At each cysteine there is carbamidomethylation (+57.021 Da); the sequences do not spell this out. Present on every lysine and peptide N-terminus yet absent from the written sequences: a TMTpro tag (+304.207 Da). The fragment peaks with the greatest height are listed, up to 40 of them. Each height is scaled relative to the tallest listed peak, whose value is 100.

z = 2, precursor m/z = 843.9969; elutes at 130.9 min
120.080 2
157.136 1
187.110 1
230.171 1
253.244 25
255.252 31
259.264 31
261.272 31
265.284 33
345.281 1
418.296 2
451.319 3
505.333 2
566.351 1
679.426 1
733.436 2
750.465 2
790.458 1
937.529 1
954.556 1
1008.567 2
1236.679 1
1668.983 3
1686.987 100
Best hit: LSVEGFALDK (90%)
Modifications: only the fixed ones; Calculated monoisotopic mass: 1685.9849 Da; Precursor error: -3.4 ppm; Intensity explained: 44%; Bonds covered: 8 of 9; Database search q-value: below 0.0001; Measured neutral mass: 1685.979 Da
Ions assigned:
120.080 2 immonium F
157.136 1 ?
187.110 1 ?
230.171 1 ?
253.244 25 ?
255.252 31 ?
259.264 31 ?
261.272 31 ?
265.284 33 ?
345.281 1 ?
418.296 2 b1+
451.319 3 y1+
505.333 2 b2+
566.351 1 y2+
679.426 1 y3+
733.436 2 b4+
750.465 2 y4+
790.458 1 b5+
937.529 1 b6+
954.556 1 y6+
1008.567 2 b7+
1236.679 1 b9+
1668.983 3 ?
1686.987 100 parent+

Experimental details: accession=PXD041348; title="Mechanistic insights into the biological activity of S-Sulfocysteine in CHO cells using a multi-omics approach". The origin of the sample is Cricetulus griseus. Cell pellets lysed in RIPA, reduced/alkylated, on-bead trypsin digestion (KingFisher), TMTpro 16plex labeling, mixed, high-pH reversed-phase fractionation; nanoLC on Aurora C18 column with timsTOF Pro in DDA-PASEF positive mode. Experimental condition: run type: fraction series; strain: CHO-K1 GS; material: cells; extract: tryptic peptides, high pH reversed-phase fraction; fraction: fraction 3. The enzyme used for digestion was trypsin. Data were collected on timsTOF Pro.